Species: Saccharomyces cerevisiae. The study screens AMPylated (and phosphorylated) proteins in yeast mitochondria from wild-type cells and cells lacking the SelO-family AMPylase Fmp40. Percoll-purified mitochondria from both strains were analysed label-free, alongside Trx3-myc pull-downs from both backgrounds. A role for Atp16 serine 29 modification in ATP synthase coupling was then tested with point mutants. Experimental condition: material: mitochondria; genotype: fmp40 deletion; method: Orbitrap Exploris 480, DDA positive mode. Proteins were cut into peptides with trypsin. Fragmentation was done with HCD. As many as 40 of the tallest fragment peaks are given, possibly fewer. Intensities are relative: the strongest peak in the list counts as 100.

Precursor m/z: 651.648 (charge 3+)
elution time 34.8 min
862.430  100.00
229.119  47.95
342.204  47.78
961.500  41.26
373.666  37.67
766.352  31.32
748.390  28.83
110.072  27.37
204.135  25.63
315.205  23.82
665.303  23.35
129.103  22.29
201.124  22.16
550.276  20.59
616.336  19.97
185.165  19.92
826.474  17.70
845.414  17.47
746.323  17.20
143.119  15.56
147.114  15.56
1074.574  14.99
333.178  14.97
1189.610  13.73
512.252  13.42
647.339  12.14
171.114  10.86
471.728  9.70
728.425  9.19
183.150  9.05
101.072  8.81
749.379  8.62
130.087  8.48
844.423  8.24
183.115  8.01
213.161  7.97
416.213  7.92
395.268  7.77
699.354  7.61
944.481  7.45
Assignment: HEHLNDITNLTN(deam)NFGGR
Assignment confidence: strong
Elemental formula: C82H125N27O29 | Explained intensity: 22% | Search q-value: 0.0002 | Protein match: Acetolactate synthase small subunit, mitochondrial (ILV6, P25605) | Taxon: Saccharomyces cerevisiae | Neutral mass: 1951.922 Da | Order taken from the database: H1-D6, I7-L10, N13-R17
Fragment annotation:
* 110.072 = imm. H
* 373.666 = b6^2+
* 471.728 = b8-18^2+
* 550.276 = y5
* 665.303 = y6
* 746.323 = b6
* 766.352 = y7
* 1189.610 = y11-18